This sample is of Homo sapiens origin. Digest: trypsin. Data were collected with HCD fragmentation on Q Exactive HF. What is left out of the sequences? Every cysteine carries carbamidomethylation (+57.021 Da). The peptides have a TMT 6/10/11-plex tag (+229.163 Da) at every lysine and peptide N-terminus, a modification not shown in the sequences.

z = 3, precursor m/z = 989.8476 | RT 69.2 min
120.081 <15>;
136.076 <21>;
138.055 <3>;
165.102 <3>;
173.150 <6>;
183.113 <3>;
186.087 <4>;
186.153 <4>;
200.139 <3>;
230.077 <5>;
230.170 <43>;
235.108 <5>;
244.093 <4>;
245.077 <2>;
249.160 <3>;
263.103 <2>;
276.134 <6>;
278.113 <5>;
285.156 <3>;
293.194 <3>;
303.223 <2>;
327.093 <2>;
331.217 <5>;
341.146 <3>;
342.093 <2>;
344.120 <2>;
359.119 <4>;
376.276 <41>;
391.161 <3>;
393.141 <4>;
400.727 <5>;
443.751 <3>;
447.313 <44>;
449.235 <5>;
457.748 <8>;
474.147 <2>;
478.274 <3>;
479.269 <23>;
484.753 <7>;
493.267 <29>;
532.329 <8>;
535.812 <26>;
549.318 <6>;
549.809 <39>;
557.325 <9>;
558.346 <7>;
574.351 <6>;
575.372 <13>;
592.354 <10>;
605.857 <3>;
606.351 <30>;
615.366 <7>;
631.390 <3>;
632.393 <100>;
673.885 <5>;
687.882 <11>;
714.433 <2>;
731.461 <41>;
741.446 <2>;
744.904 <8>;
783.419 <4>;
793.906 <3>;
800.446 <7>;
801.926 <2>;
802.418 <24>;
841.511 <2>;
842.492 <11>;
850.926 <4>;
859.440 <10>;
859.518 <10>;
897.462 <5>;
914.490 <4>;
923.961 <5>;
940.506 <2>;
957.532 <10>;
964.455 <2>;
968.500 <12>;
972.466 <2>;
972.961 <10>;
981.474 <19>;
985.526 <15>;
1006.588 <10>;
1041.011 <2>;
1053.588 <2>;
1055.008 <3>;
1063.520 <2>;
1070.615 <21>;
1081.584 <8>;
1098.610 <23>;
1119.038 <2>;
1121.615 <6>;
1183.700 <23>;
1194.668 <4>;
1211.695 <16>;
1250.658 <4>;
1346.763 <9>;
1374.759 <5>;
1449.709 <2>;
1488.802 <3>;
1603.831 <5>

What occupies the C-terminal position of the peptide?
K, that is, lysine.

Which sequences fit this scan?
TSRPENAIIYNN(deam)NEDFQVGQAK
Posterior probability: 0.95
Other candidates: nothing close

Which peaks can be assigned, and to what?
376.276 y1
447.313 y2
575.372 y3
632.393 y4
731.461 y5
859.518 y6
1006.588 y7
1121.615 y8
1250.658 y9
331.217 b1
574.351 b3
800.446 b5
400.727 b5(2+)
914.490 b6
457.748 b6(2+)
985.526 b7
493.267 b7(2+)
1098.610 b8
549.809 b8(2+)
1211.695 b9
606.351 b9(2+)
1374.759 b10
687.882 b10(2+)
1488.802 b11
744.904 b11(2+)
1603.831 b12
802.418 b12(2+)
859.440 b13(2+)
923.961 b14(2+)
981.474 b15(2+)
1055.008 b16(2+)
1119.038 b17(2+)
558.346 y3-NH3
615.366 y4-NH3
714.433 y5-NH3
842.492 y6-NH3
557.325 b3-NH3
783.419 b5-NH3
897.462 b6-NH3
449.235 b6-NH3(2+)
968.500 b7-NH3
484.753 b7-NH3(2+)
1081.584 b8-NH3
1194.668 b9-NH3
793.906 b12-NH3(2+)
850.926 b13-NH3(2+)
972.466 b15-H2O(2+)
972.961 b15-NH3(2+)
303.223 a1
957.532 a7
1070.615 a8
1183.700 a9
1346.763 a10
186.087 NA internal
230.077 NN(deam) internal
235.108 DF-CO internal
244.093 EN internal
245.077 ED internal
263.103 DF internal
276.134 FQ internal
278.113 YN internal
285.156 QVG internal
341.146 PEN internal
344.120 NN(deam)N internal
359.119 N(deam)NE internal
391.161 DFQ internal
393.141 YNN(deam) internal
474.147 N(deam)NED internal
120.081 immonium F
136.076 immonium Y
230.170 whole tag

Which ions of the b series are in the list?
b1, b3, b5, b6, b7, b8, b9, b10, b11, b12, b13, b14, b15, b16 and b17.

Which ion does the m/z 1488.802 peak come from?
The peak at m/z 1488.802 comes from b11, that is, the first 11 residues (TSRPENAIIYN), charge 1+.

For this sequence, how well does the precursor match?
The expected m/z is 989.8453, making the error +2.4 ppm.